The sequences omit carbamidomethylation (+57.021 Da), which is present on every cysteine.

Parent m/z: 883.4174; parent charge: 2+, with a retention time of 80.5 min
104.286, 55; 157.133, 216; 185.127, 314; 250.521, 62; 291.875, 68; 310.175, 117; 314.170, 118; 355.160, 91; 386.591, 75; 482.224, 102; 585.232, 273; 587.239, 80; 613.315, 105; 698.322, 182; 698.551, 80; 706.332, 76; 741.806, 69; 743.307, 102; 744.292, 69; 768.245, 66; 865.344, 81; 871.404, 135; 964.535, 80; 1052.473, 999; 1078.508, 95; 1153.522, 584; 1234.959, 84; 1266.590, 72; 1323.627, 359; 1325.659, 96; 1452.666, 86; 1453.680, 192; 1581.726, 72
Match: ALEEGLTPQEICDKY
Assignment confidence: 99%
Mass error: -2.1 ppm
Matched intensity: 70%
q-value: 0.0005
Observed mass: 1764.820 Da
Termini: one end was not made by the enzyme
Order not fixed by the main ion series: A1-L2, P8-E10, C12-D13, K14-Y15
Peak assignments: y8 = 1052.47; y9 = 1153.52; y11 = 1323.63; b2 = 185.13; y4 = 585.23; a2 = 157.13; y5 = 698.32; b3 = 314.17; y2 = 310.18; b6 = 613.32; b5-18 = 482.22; PQE internal = 355.16; y12 = 1452.67; y13 = 1581.73; y10 = 1266.59

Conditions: The sample was obtained from Homo sapiens. Recorded for this sample: strain: HEK293T; material: cells; genotype: overexpression of FLAG-tagged LARS; extract: anti-FLAG affinity purification, in-gel digest of LARS band. Digestion of the proteins employed trypsin. The peptides were measured on Orbitrap Eclipse.